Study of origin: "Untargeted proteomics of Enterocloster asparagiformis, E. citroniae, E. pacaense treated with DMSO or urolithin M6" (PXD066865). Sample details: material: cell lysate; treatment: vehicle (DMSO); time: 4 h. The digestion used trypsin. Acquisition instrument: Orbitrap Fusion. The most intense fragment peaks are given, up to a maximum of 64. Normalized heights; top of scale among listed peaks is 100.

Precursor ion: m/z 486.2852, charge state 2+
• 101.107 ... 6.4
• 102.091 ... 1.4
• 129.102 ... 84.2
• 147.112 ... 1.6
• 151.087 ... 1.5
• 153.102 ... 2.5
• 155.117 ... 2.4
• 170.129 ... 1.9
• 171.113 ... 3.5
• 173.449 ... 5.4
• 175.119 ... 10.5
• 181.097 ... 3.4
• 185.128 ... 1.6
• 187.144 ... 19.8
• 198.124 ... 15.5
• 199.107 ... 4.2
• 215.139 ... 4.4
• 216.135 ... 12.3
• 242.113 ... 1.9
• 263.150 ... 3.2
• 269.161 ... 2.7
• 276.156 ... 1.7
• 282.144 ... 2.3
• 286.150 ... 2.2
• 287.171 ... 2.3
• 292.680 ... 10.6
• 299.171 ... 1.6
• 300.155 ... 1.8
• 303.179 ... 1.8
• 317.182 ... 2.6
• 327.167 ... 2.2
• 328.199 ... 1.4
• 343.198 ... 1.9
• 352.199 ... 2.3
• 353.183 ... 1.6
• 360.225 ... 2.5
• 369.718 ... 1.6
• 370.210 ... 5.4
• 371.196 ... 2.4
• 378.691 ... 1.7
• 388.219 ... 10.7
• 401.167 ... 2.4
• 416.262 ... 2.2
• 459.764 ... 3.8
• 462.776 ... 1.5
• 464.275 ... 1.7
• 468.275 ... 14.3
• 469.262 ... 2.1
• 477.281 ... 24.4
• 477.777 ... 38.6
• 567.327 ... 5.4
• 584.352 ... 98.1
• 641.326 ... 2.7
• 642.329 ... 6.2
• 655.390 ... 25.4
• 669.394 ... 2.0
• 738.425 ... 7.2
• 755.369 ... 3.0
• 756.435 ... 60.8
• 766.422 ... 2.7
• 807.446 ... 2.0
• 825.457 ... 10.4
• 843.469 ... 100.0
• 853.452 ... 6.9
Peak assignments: 175.119 -> y1+ +R, 303.179 -> y2+ +Q, 416.262 -> y3+ +L, 584.352 -> y5+ +PA, 292.680 -> y5++, 655.390 -> y6+ +A, 328.199 -> y6++, 756.435 -> y7+ +T, 843.469 -> y8+ +S, 216.135 -> b2+ +KS, 317.182 -> b3+ +T, 388.219 -> b4+ +A, 669.394 -> b7+ +PAL, 286.150 -> y2-NH3+, 567.327 -> y5-NH3+, 738.425 -> y7-H2O+, 369.718 -> y7-H2O++, 825.457 -> y8-H2O+, 198.124 -> b2-H2O+, 199.107 -> b2-NH3+, 299.171 -> b3-H2O+, 300.155 -> b3-NH3+, 370.210 -> b4-H2O+, 371.196 -> b4-NH3+, 101.107 -> a1+, 360.225 -> a4+, 477.281 -> p-H2O++, 477.777 -> p-NH3++, 185.128 -> AL internal
Candidate peptides:
- KSTAPALQR, 99%
Modifications: none
Mass error: -0.1 ppm
Matched intensity: 70%
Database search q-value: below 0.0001
Observed mass: 970.556 Da
Residues whose order the peaks leave open: P5-A6